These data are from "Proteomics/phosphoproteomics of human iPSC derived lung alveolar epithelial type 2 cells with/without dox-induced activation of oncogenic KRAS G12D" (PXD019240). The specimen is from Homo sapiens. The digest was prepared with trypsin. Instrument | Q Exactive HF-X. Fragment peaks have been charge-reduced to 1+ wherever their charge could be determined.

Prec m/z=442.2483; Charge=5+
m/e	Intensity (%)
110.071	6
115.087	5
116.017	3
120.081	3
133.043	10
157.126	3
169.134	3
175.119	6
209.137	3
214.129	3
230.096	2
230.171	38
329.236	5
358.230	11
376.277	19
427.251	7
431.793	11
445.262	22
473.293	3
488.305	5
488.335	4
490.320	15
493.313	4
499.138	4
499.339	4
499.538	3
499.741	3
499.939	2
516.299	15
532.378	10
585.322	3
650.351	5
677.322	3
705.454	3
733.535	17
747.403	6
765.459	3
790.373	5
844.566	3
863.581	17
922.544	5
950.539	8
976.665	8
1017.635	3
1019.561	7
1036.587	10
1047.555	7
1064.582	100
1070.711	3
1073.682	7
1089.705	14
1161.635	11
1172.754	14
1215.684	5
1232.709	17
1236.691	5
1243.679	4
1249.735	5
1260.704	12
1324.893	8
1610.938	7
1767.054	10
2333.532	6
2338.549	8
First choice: (+229.16)-RELHGQNPVVTPC(+57.02)NK(+229.16)
Conf.: confident, 99%
Other candidates: none
Bond coverage: 9 of 14; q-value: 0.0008; Protein: Cleavage and polyadenylation specificity factor subunit 6 (CPSF6, Q16630); Location: 147-161; Stretches of unproven order: R1-H4, G5-Q6, V10-T11
Interpreted peaks: 110.071 immonium H | 133.043 immonium C(cam) | 230.171 tag ion | 376.277 y(1) | 473.293 y(2)-NH3 | 490.320 y(2) | 650.351 y(3) | 747.403 y(4) | 765.459 b(4) | 922.544 a(6) | 950.539 b(6) | 1036.587 a(7) | 1047.555 b(7)-NH3 | 1064.582 b(7) | 1161.635 b(8) | 1232.709 a(9) | 1243.679 b(9)-NH3 | 1260.704 b(9)